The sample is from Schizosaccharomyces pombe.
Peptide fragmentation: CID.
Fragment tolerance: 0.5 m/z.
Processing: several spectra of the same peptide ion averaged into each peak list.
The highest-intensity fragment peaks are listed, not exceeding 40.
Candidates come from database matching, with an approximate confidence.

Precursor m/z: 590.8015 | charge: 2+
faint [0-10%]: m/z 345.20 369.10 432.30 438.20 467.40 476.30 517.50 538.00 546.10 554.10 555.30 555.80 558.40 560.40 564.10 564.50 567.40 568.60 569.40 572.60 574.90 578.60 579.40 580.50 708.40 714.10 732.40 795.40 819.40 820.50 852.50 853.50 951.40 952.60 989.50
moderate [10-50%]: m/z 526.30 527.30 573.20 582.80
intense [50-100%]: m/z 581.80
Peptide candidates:
* QTVGSEFSGLR (0.99)
Modified residues: none; Intensity explained: 63%; Bond coverage: 8 of 10
Peak labels: 345.20 is y3, 432.30 is y4, 579.40 is y5, 708.40 is y6, 795.40 is y7, 852.50 is y8, 951.40 is y9, 476.30 is y9(2+), 526.30 is y10(2+), 819.40 is b8-NH3, 581.80 is precursor-H2O(2+), 580.50 is y5 13C, 853.50 is y8 13C, 952.60 is y9 13C